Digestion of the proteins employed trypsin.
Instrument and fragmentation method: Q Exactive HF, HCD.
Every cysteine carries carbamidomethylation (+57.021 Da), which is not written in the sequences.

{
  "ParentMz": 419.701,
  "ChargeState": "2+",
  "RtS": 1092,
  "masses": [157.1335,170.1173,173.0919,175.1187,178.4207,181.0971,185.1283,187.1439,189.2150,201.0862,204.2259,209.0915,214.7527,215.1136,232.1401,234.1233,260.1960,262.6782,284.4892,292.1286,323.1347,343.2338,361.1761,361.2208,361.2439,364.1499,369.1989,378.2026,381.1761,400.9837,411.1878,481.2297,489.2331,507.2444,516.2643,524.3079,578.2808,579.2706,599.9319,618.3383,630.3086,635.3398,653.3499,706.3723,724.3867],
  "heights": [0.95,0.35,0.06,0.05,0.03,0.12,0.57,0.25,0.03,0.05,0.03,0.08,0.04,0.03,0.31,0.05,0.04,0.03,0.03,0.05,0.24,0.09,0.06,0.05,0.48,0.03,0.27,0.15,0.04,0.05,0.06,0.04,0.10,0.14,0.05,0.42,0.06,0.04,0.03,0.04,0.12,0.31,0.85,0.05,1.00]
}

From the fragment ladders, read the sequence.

Given a precursor m/z of 419.701 and a charge of 2+, the neutral mass equals 837.387 Da.

Take water plus a proton (19.018) as the start and read the y series from the C-terminus:
y1 175.1187: +156.1009 = R
y2 232.1401: +57.0214 = G
y3 369.1989: +137.0588 = H
y4 516.2643: +147.0654 = F
y5 630.3086: +114.0443 = N
From the final y ion to the whole peptide (MH+): 208.09 = possibly A + H

From a start of one proton (1.007), the b ions read from the N-terminal end:
b2 209.0915: +208.0842 = possibly A + H
b3 323.1347: +114.0432 = N

Sequence with mass gaps: [208.0842 Da]NFHGR.

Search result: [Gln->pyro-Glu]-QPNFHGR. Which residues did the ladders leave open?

208.0842: [Gln->pyro-Glu]-QP, 208.085 by calculation
Peptide mass: 837.388 Da (calculated).

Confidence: 99%
Peak labels: 175.1187 [y1] | 181.0971 [a2] | 209.0915 [b2] | 215.1136 [y2-NH3] | 232.1401 [y2] | 323.1347 [b3] | 369.1989 [y3] | 411.1878 [precursor-NH3(2+)] | 516.2643 [y4] | 630.3086 [y5]